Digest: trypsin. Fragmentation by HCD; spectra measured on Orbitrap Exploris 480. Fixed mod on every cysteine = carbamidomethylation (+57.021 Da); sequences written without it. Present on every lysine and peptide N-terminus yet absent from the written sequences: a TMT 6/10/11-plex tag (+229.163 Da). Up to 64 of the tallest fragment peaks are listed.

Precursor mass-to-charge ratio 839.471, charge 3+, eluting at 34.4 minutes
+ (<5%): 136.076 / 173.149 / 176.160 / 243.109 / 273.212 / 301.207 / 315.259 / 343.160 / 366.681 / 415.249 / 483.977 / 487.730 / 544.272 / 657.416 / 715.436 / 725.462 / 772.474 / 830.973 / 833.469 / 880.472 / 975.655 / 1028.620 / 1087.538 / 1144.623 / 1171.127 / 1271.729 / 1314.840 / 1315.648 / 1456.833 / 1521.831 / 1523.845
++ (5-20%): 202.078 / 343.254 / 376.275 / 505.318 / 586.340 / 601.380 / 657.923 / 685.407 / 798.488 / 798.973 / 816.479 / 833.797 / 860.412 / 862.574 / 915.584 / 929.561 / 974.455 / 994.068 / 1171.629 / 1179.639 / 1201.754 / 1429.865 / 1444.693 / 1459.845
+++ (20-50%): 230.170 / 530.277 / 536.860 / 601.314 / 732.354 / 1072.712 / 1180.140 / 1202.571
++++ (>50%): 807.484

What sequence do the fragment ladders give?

Taking the precursor at m/z 839.471 with its charge of 3+, we get a neutral mass of 2515.391 Da.

With water plus a proton (19.018) as the starting point, the y ladder from the C-terminus reads:
y1 376.275: +357.257 = K(+229.16)
y2 505.318: +129.043 = E
y3 862.574: +357.256 = K(+229.16)
y4 975.655: +113.081 = L/I
y5 1072.712: +97.057 = P
y6 1201.754: +129.042 = E
y7 1314.840: +113.086 = L/I
y8 1429.865: +115.025 = D
From the final y ion to the whole peptide (MH+): 1086.53 = unidentified residues

Starting from a proton (1.007), the b series reads from the N-terminus:
b1 301.207: +300.200 = A with the terminal +229.16
b2 415.249: +114.042 = N
b3 530.277: +115.028 = D
b4 601.314: +71.037 = A
b5 732.354: +131.040 = M
b6 860.412: +128.058 = Q
b7 974.455: +114.043 = N
b8 1087.538: +113.083 = L/I
b9 1202.571: +115.033 = D
b10 1315.648: +113.077 = L/I
b11 1444.693: +129.045 = E

Peptide match ANDAMQNIDIEPLKEK; calc. mass 2515.392 Da. Caveat: nothing in these steps tells L from I.

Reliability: high
Fragment matches: y5++ 536.86, whole tag 230.17, y5 1072.71, b3 530.28, b5 732.35, b4 601.31, b9 1202.57, y7++ 657.92, y1 376.28, b7 974.46, b6 860.41, precursor-NH3+++ 833.80, y6 1201.75, y8 1429.87, b11 1444.69, y2 505.32, y6++ 601.38, y3 862.57, y13++ 994.07, b1 301.21, b8 1087.54, precursor-H2O+++ 833.47, a1 273.21, y8++ 715.44, y7 1314.84, y4 975.66, b10 1315.65, b2 415.25, internal QN 243.11, internal NID 343.16